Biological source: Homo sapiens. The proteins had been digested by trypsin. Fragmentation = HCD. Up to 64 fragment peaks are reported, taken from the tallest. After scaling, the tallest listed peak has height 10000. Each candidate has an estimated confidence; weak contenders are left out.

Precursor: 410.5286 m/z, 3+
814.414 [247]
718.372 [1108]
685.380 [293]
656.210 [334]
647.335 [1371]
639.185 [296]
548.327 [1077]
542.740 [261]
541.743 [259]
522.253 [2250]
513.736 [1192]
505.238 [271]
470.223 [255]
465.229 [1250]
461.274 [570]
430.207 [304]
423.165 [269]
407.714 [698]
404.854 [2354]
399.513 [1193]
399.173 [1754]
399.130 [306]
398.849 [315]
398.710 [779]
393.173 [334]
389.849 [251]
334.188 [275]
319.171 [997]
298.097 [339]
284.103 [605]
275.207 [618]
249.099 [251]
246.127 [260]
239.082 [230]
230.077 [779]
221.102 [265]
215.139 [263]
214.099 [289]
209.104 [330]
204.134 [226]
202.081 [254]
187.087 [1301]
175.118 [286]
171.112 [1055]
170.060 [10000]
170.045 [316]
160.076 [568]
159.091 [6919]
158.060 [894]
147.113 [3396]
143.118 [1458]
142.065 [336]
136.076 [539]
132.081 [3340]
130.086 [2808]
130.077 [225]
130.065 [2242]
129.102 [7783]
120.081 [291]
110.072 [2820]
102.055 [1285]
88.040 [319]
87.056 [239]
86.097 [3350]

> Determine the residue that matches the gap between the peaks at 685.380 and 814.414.
The gap equals 129.034 and corresponds to glutamate (E), which has a residue mass of 129.043.

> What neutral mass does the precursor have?
1228.564 Da, from (m/z − 1.00728) × 3.

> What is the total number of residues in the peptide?
Number of residues: 9.

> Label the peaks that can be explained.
{"147.113": "y1+ +K", "275.207": "y2+ +K", "548.327": "y4+ +C(cam)L", "685.380": "y5+ +H", "814.414": "y6+ +E", "407.714": "y6++", "465.229": "y7++ +D", "522.253": "y8++ +N", "129.102": "y1-H2O+", "130.086": "y1-NH3+", "398.710": "y6-H2O++", "513.736": "y8-NH3++", "284.103": "b2-NH3+", "399.130": "b3-NH3+", "404.854": "parent-NH3+++", "202.081": "ND-CO internal", "230.077": "ND internal", "298.097": "HC(cam) internal", "86.097": "imm. L/I", "87.056": "imm. N", "88.040": "imm. D", "102.055": "imm. E", "110.072": "imm. H", "159.091": "imm. W"}

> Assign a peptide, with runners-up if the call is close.
WNDEHC(cam)LKK
Estimated confidence: confident, 99%

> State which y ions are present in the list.
y1, y2, y4, y5, y6, y7 and y8.